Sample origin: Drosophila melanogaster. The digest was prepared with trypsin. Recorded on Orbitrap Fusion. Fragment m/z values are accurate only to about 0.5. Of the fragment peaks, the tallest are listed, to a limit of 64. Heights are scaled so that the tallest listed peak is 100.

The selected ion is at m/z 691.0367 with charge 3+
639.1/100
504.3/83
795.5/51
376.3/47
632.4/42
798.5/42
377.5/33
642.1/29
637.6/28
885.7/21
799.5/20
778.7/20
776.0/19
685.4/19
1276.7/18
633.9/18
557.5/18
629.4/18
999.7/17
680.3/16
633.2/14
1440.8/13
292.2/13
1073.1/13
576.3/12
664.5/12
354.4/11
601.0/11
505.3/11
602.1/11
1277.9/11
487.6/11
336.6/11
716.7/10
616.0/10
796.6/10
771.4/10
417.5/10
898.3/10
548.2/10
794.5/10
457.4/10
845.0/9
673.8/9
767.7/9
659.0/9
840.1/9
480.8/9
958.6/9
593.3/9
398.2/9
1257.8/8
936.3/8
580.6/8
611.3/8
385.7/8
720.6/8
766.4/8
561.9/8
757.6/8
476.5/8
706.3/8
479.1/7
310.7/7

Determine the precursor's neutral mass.
Taking the proton mass 1.00728 off the m/z and then multiplying by 3 gives 2070.088 Da.

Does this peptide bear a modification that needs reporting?
Yes, specifically a TMT 6/10/11-plex tag on the N-terminus and a TMT 6/10/11-plex tag on K13.

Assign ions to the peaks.
376.3 (y1 +K[TMT6plex]) | 504.3 (y2 +Q) | 632.4 (y3 +Q) | 795.5 (y4 +Y) | 398.2 (y4²⁺) | 958.6 (y5 +Y) | 637.6 (y8²⁺ +SNN) | 457.4 (b2 +[TMT6plex]-LN) | 685.4 (b4 +NN) | 798.5 (b5 +I) | 885.7 (b6 +S) | 999.7 (b7 +N) | 557.5 (b8²⁺ +N) | 1276.7 (b9 +Y) | 639.1 (b9²⁺) | 720.6 (b10²⁺ +Y) | 505.3 (y2 M+1) | 796.6 (y4 M+1) | 799.5 (b5 M+1) | 1277.9 (b9 M+1)

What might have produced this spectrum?
[TMT6plex]-LNNNISNNYYQQK[TMT6plex] - 99%

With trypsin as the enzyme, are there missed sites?
Count: 0.

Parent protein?
IGF-II mRNA-binding protein, isoform K (Imp, Q0KHU2), residues 10 to 22.